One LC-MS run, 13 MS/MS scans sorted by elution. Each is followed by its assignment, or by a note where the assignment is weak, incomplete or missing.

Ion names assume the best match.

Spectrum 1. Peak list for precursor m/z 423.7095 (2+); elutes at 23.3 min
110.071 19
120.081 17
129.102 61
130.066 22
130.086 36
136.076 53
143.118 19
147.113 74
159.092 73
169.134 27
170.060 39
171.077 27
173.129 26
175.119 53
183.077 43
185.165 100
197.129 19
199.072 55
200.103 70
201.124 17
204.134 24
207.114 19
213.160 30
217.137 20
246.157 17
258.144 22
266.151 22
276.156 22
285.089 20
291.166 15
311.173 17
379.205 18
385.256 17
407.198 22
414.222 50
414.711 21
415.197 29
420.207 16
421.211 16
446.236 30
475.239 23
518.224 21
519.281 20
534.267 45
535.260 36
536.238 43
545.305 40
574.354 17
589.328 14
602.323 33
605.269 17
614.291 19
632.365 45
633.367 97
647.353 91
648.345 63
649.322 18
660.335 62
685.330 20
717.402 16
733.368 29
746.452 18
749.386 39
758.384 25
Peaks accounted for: y1 +R at 175.119, y2 +A at 246.157, y4 +AE at 446.236, y5 +V at 545.305, y6 +D at 660.335, precursor-NH3++ at 415.197, Imm-W at 159.092
Peptide call: WDVAEAR
Estimated confidence: high, 85%
Explained intensity: 14% | Source protein: Elongation factor 2 (Eef2, P58252) | Position in protein: 641-647 | Stretches of unproven order: A4-E5

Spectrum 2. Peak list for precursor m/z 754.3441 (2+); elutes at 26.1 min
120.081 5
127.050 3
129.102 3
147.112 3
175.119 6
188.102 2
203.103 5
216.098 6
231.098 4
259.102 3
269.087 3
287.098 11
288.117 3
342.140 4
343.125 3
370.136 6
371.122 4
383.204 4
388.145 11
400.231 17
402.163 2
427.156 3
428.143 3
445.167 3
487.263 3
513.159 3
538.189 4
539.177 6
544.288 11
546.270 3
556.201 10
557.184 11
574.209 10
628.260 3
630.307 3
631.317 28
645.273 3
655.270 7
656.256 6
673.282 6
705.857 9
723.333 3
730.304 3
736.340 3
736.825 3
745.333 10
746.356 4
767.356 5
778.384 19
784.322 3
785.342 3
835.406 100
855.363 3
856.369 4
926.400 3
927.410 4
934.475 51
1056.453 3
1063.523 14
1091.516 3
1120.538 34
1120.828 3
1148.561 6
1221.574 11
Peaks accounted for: y1 +R at 175.119, y4 +PGA at 400.231, y5 +S at 487.263, y6 +G at 544.288, y7 +S at 631.317, y8 +F at 778.384, y9 +G at 835.406, y10 +V at 934.475, y11 +E at 1063.523, y12 +G at 1120.538, b3 +N[Deamidated]GN at 287.098, b4 +T at 388.145, b5 +G at 445.167, b6 +E at 574.209, b7 +V at 673.282, b8 +G at 730.304, y4-NH3 at 383.204, b3-H2O at 269.087, b4-H2O at 370.136, b4-NH3 at 371.122, b5-H2O at 427.156, b5-NH3 at 428.143, b6-H2O at 556.201, b6-NH3 at 557.184, b7-H2O at 655.270, b7-NH3 at 656.256, a3 at 259.102, precursor-H2O++ at 745.333, int. NT-CO at 188.102, int. NT at 216.098, int. TGE at 288.117, int. NTGE at 402.163, Imm-F at 120.081
Peptide call: N[Deamidated]GNTGEVGFSGSPGAR
Estimated confidence: moderate, 80%
Competing matches: NGN[Deamidated]TGEVGFSGSPGAR (very low, 15%)
Localization is not certain.
Source protein: Collagen alpha-2(V) chain (Col5a2, Q3U962) | Position in protein: 270-285

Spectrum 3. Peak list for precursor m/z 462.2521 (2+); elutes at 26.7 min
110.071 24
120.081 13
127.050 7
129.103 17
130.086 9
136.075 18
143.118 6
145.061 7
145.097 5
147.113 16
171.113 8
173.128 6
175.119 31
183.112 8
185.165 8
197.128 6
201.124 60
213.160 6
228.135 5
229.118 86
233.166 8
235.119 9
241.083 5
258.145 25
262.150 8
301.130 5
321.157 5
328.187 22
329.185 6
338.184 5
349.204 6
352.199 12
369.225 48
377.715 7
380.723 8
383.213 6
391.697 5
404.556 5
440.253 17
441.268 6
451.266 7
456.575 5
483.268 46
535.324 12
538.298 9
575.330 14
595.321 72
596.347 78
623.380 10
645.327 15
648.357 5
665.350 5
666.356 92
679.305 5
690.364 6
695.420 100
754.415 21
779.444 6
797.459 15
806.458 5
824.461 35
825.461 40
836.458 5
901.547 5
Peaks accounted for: y1 +R at 175.119, y2 +Y at 338.184, y3 +I at 451.266, y4 +S at 538.298, y5 +G at 595.321, y6 +A at 666.356, y7 +L at 779.444, y8 +G at 836.458, b2 +SG at 145.061, b3 +L at 258.145, b4 +A at 329.185, y2-NH3 at 321.157, b2-H2O at 127.050, Imm-Y at 136.075
Peptide call: SGLAGSIYR
Estimated confidence: very high, 99%
Explained intensity: 25% | Stretches of unproven order: none

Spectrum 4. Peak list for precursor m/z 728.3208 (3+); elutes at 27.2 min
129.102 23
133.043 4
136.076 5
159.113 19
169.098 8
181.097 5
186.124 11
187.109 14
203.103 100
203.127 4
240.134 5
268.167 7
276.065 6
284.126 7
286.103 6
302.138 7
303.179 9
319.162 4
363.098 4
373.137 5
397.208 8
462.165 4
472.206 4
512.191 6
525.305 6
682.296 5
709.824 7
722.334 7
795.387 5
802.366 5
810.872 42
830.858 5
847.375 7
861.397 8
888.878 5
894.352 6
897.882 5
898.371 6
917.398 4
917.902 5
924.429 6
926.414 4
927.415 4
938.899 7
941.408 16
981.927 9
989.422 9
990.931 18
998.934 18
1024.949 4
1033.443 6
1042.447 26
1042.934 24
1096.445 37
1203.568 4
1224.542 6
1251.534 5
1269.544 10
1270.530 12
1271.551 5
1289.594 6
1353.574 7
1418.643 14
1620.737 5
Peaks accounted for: y2 +PS at 203.103, y11 at 1096.445, y12 +K at 1224.542, y13 +E at 1353.574, y16 +PAV at 1620.737, y16++ at 810.872, y17++ +T at 861.397, y18++ +C[Carbamidomethyl] at 941.408, y19++ +D at 998.934, y20++ +S at 1042.447, b2 +VS at 187.109, b3 +D at 302.138, b4 +C[Carbamidomethyl] at 462.165, b16++ at 847.375, b18++ +AS at 926.414, b19++ +E at 990.931, y5-H2O at 472.206, y16-NH3++ at 802.366, y20-H2O++ at 1033.443, b2-H2O at 169.098, b3-H2O at 284.126, b18-H2O++ at 917.398, b18-NH3++ at 917.902, b19-H2O++ at 981.927, a2 at 159.113, int. PAV at 268.167, int. DC[Carbamidomethyl] at 276.065, int. SDC[Carbamidomethyl] at 363.098, int. PAVE at 397.208, int. PAVEK at 525.305, Imm-C(cam) at 133.043
Peptide call: VSDC[Carbamidomethyl]TPAVEKPVSDADASEPS and a sodium ion in place of a proton (+21.982 Da), position not fixed by the fragments
Estimated confidence: high, 90%
Source protein: Golgi reassembly-stacking protein 2 (Gorasp2, Q99JX3) | Position in protein: 431-451

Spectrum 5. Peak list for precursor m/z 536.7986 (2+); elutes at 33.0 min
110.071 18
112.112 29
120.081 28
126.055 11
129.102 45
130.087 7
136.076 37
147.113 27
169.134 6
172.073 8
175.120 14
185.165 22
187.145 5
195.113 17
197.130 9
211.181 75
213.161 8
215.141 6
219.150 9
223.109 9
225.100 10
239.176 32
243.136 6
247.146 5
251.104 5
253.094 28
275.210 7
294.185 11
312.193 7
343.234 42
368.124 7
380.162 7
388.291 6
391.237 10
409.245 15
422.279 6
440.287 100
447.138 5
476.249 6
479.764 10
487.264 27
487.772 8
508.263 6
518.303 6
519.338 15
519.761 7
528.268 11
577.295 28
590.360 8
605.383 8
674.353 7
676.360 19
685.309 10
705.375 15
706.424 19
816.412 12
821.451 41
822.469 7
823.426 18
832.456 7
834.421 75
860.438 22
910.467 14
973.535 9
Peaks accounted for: no assignments
Peptide call: no peptide assigned

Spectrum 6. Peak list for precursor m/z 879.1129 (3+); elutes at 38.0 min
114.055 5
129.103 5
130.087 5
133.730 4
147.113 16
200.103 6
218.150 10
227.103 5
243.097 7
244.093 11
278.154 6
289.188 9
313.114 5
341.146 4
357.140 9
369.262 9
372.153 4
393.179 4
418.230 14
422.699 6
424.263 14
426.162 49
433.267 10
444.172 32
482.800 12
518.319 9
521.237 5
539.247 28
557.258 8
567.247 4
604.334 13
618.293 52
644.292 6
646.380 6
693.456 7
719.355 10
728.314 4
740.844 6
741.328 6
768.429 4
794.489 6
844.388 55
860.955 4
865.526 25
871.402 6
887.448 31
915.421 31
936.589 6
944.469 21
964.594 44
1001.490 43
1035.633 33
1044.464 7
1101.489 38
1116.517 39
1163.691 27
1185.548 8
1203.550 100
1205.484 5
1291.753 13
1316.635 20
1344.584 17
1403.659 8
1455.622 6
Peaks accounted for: y1 +K at 147.113, y2 +M at 278.154, y3 +D at 393.179, y4 +Q at 521.237, y5 +P at 618.293, y7 +PE at 844.388, y7++ at 422.699, y8 +A at 915.421, y9 +E at 1044.464, y10 +G at 1101.489, y12 +N[Deamidated]Q at 1344.584, b3 +VLR at 369.262, b7 at 794.489, b8 +A at 865.526, b8++ at 433.267, b9 +V at 964.594, b9++ at 482.800, b10 +A at 1035.633, b10++ at 518.319, b11 +Q at 1163.691, b12 +Q at 1291.753, b12++ at 646.380, b16++ at 860.955, y1-H2O at 129.103, y1-NH3 at 130.087, y13-NH3++ at 728.314, b8-H2O++ at 424.263, int. AQ at 200.103, int. PE at 227.103, int. QN[Deamidated] at 244.093, int. PQD at 341.146, int. QQN[Deamidated] at 372.153
Peptide call: VLRPQVTAVAQQN[Deamidated]QGEAPEPQDMK
Estimated confidence: high, 90%
Competing matches: VLRPQVTAVAQQNQ[Deamidated]GEAPEPQDMK (very low, 5%)
Localization is not certain.
Explained intensity: 48% | Source protein: Cytoplasmic dynein 1 heavy chain 1 (Dync1h1, Q9JHU4) | Position in protein: 481-504 | Stretches of unproven order: V1-R3, P4-T7, N13-Q14, P18-E19

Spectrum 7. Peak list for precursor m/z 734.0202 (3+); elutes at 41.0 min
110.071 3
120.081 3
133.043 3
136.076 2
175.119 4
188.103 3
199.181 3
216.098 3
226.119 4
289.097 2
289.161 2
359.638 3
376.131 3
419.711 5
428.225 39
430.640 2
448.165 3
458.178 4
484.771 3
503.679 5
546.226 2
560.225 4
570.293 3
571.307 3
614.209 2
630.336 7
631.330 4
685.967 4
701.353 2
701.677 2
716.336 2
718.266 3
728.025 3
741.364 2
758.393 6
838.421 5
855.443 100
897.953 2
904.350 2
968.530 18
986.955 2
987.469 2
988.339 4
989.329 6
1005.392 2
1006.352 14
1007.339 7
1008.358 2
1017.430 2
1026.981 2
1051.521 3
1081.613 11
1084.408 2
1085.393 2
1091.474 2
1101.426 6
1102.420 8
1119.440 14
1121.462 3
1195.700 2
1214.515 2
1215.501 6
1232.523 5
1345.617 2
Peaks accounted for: y1 +R at 175.119, y2 +N at 289.161, y5 +NQV at 630.336, y6 +Q at 758.393, y7 +P at 855.443, y7++ at 428.225, y8 +I at 968.530, y8++ at 484.771, y9 +I at 1081.613, b2 +NT at 216.098, b7 at 718.266, b9 +C[Carbamidomethyl]Q at 1006.352, b10 +I at 1119.440, b11 +I at 1232.523, b12 +I at 1345.617, y6-NH3 at 741.364, y7-NH3 at 838.421, y7-NH3++ at 419.711, b6-NH3 at 614.209, b9-H2O at 988.339, b9-NH3 at 989.329, b10-H2O at 1101.426, b10-NH3 at 1102.420, b11-H2O at 1214.515, b11-NH3 at 1215.501, a2 at 188.103, int. PQ at 226.119, int. C[Carbamidomethyl]Q at 289.097, int. SC[Carbamidomethyl]Q at 376.131, Imm-C(cam) at 133.043
Peptide call: NTN[Deamidated]DANSC[Carbamidomethyl]QIIIPQNQVNR
Estimated confidence: low, 60%
Competing matches: NTNDAN[Deamidated]SC[Carbamidomethyl]QIIIPQNQVNR (very low, 30%)
Localization is not certain.

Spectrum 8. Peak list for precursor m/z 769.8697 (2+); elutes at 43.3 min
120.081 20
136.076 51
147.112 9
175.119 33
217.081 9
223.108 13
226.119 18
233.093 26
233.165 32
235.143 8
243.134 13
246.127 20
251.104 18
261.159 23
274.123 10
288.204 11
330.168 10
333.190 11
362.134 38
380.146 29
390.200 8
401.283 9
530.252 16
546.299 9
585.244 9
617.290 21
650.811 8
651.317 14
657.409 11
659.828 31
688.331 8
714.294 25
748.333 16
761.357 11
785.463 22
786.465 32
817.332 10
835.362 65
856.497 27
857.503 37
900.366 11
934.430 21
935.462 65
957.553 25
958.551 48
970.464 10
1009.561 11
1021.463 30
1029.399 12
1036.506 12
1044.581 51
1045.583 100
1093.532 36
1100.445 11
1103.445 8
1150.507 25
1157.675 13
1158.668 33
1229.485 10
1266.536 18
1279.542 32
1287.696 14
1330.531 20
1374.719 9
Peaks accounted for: y1 +K at 147.112, y2 +W at 333.190, y5 +GGV at 546.299, y8 +PYE at 935.462, y9 +T at 1036.506, y10 +G at 1093.532, y12++ +PQ at 659.828, y13++ +G at 688.331, y12-H2O++ at 650.811, y12-NH3++ at 651.317, precursor-NH3++ at 761.357, Imm-Y at 136.076
Peptide call: YGPQGTPYEGGVWK
Estimated confidence: very high, 99%
Explained intensity: 19% | Source protein: Ubiquitin-conjugating enzyme E2 H (Ube2h, P62257) | Position in protein: 39-52 | Stretches of unproven order: P3-Q4, P7-E9, G10-V12

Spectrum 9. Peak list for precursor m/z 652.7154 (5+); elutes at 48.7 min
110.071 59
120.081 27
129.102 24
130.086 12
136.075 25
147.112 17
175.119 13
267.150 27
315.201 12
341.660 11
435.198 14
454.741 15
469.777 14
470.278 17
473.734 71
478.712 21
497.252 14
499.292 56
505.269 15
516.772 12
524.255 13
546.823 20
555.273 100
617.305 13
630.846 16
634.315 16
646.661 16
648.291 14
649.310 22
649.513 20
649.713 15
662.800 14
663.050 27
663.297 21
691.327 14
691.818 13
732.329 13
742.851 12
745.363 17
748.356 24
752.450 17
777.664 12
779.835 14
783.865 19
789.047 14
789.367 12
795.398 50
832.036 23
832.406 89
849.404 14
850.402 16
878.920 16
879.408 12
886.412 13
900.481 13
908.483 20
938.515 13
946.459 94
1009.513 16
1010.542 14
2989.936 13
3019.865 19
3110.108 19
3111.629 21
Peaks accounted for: y1 +K at 147.112, y3 +PA at 315.201, y5 +PS at 499.292, y14++ at 745.363, y14+++ at 497.252, b5 at 617.305, b6 +D at 732.329, b7++ +H at 435.198, b8++ +S at 478.712, b14++ at 779.835, y1-H2O at 129.102, y1-NH3 at 130.086, y10-H2O++ at 516.772, b11-H2O++ at 648.291, precursor-NH3^5 at 649.310, Imm-H at 110.071, Imm-F at 120.081, precursor-NH3^5 M+1 at 649.513, precursor-NH3^5 M+2 at 649.713
Peptide call: RPFTN[Deamidated]DHSLDEGMGLVHSNTATEHIPSPAK
Estimated confidence: high, 85%
Explained intensity: 27% | Source protein: Hydroxymethylglutaryl-CoA synthase, cytoplasmic (Hmgcs1, Q8JZK9) | Position in protein: 469-498 | Stretches of unproven order: R1-N5, L9-G14, L15-V16, H17-I25, P26-S27, P28-A29

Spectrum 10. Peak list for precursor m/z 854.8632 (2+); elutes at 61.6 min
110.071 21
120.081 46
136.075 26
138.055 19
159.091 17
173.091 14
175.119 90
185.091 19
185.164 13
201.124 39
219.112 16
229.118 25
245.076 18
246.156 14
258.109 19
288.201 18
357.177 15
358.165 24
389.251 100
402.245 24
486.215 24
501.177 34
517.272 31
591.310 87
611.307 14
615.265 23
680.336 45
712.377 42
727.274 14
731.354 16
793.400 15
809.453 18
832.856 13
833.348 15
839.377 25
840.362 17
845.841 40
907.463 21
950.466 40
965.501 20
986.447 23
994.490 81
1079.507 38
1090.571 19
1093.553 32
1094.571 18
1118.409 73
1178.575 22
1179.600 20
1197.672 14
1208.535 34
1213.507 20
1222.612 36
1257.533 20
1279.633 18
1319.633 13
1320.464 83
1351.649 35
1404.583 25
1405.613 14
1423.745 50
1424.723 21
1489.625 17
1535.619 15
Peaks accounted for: y1 +R at 175.119, y2 +L at 288.201, y3 +T at 389.251, y5 +SD at 591.310, y10 at 1208.535, b2 +FA at 219.112, b4 +ME[Cation:Na] at 501.177, b6 +PE at 727.274, b9 +EFD at 1118.409, b11 +SD at 1320.464, precursor-H2O++ at 845.841, Imm-F at 120.081
Peptide call: FAMEPEEFDSDTLR with a sodium ion in place of a proton (+21.982 Da); the site is not settled
Estimated confidence: high, 90%
Source protein: Protein disulfide-isomerase A4 (Pdia4, P08003) | Position in protein: 479-492

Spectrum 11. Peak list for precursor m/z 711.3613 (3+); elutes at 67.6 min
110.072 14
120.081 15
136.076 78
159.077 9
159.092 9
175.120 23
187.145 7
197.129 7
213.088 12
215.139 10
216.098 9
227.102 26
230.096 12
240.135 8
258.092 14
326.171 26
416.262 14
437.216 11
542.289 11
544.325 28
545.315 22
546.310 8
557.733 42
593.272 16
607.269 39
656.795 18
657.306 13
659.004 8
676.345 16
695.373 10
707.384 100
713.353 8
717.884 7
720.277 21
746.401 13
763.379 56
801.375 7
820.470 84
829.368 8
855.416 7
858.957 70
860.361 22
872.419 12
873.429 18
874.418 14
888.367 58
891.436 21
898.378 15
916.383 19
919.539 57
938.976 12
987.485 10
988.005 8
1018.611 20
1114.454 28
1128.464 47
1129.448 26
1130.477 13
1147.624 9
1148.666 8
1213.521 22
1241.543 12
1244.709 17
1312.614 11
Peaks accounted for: no assignments
Peptide call: not identified

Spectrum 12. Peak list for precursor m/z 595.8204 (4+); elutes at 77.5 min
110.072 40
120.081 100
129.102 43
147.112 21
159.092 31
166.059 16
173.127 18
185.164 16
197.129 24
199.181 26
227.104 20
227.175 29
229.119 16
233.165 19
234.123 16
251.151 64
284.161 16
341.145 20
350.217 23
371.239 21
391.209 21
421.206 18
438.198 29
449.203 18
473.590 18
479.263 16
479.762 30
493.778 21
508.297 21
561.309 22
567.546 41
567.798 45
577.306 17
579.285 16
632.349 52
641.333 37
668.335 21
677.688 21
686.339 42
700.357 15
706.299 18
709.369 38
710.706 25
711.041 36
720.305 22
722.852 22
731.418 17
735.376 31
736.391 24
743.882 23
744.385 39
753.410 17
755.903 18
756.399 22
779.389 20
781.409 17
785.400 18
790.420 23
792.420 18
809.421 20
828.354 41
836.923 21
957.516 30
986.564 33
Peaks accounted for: y3 +VPR at 371.239, y4 +H at 508.297, y6 +LC[Carbamidomethyl] at 781.409, y6++ at 391.209, y12++ at 709.369, y14++ +TV at 809.421, y18+++ at 677.688, y19+++ +V at 710.706, y20+++ +H at 756.399, y20++++ at 567.546, b2 +LH at 251.151, b3 +V at 350.217, b14++ at 743.882, y12-H2O++ at 700.357, b14-NH3++ at 735.376, Imm-H at 110.072, y20++++ M+1 at 567.798, y19+++ M+1 at 711.041, b14++ M+1 at 744.385
Peptide call: LHVN[Deamidated]GQITVHSLDALLC[Carbamidomethyl]HVPR
Estimated confidence: high, 90%
Explained intensity: 33% | Source protein: Pentatricopeptide repeat-containing protein 2, mitochondrial (Ptcd2, Q8R3K3) | Position in protein: 332-352 | Stretches of unproven order: N4-I7, T8-V9, H10-A14, L16-C17, V19-R21

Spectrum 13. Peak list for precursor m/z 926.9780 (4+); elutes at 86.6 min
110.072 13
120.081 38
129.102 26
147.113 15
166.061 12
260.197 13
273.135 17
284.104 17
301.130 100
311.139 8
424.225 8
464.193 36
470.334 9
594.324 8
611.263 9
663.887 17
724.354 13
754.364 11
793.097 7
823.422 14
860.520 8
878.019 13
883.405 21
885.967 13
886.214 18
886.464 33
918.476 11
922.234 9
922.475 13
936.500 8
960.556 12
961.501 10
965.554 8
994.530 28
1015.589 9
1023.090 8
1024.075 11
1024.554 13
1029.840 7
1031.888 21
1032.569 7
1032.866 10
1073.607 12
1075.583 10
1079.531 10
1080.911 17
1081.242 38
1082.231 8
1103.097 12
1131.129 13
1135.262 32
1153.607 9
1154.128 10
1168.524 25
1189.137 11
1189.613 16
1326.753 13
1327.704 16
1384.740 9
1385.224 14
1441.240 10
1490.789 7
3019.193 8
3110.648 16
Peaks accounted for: y1 +K at 147.113, y2 +L at 260.197, y4 +PI at 470.334, y11 at 1326.753, y11++ at 663.887, y16++ at 965.554, y17++ +D at 1023.090, y18++ +C[Carbamidomethyl] at 1103.097, y19++ +T at 1153.607, y20++ +A at 1189.137, y20+++ at 793.097, y24++ at 1441.240, y25++ +V at 1490.789, y26+++ +L at 1031.888, y27+++ +F at 1080.911, y28+++ +Y at 1135.262, y29++++ +H at 885.967, b2 +YH at 301.130, b3 +Y at 464.193, b4 +F at 611.263, b5 +L at 724.354, b6 +V at 823.422, b7 +L at 936.500, b25+++ at 1029.840, y1-H2O at 129.102, b7-H2O at 918.476, a2 at 273.135, precursor-H2O++++ at 922.234, precursor-NH3++++ at 922.475, int. YF at 311.139, int. YFL at 424.225, Imm-H at 110.072, Imm-F at 120.081, y29++++ M+1 at 886.214, y29++++ M+2 at 886.464, y27+++ M+1 at 1081.242
Peptide call: YHYFLVLDFEATC[Carbamidomethyl]DKPQIHPQEIIEFPILK picked at isotope +1
Estimated confidence: very high, 99%
Explained intensity: 64% | Source protein: ERI1 exoribonuclease 3 (Eri3, Q8C460) | Position in protein: 143-172 | Stretches of unproven order: D8-E10, K15-H19, P20-E25, P27-I28

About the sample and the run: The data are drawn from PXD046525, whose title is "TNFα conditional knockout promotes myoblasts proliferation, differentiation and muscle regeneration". Derived from Mus musculus. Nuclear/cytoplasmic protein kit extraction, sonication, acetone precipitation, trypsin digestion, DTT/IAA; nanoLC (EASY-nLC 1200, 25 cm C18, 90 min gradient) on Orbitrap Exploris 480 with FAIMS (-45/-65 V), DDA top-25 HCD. Recorded for this sample: material: primary myoblasts; genotype: floxed control (Tnf flox); time: 2 days differentiation; extract: cytoplasmic protein fraction. Peptides were produced with trypsin as the protease. MS2 spectra: HCD, acquired on Orbitrap Exploris 480.